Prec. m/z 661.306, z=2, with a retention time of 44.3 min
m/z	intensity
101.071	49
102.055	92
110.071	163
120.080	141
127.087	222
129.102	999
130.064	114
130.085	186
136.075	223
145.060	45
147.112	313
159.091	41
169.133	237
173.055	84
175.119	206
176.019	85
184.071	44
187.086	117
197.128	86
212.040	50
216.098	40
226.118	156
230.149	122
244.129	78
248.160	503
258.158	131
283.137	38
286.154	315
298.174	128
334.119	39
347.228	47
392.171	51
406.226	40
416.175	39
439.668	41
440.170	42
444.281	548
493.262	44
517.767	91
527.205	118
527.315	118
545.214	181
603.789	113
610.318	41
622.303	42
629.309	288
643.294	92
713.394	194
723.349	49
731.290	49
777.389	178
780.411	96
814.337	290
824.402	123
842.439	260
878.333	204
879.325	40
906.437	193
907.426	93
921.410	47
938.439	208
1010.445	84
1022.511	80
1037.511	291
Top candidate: DGDKEWM[Oxidation]PVTK (very strong, 99%)
Backbone bonds with an ion: 10 of 10 | Organism: Mytilus edulis | Order not fixed by the main ion series: none
Fragment assignments:
102.055	immonium E
129.102	y1-H2O
130.085	y1-NH3
145.060	a2
147.112	y1
159.091	immonium W
173.055	b2
230.149	y2-H2O
248.160	y2
298.174	internal-PVT
347.228	y3
416.175	b4
439.668	b7++
440.170	b7++ iso1
444.281	y4
517.767	y8++
527.205	b5-H2O
527.315	y5-CH4SO
545.214	b5
603.789	y10++
629.309	precursor-CH4SO++
713.394	y6-CH4SO
731.290	b6
777.389	y6
814.337	b7-CH4SO
842.439	y7-CH4SO
878.333	b7
906.437	y7
1010.445	b9-CH4SO

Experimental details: Sample species: Mytilus edulis. Sample conditions: material: digestive gland mitochondria; extract: phosphoprotein enrichment; treatment: hypoxia-reoxygenation (10 min anoxia, 15 min reoxygenation). Digestion protease: trypsin. The spectra were recorded on Q Exactive.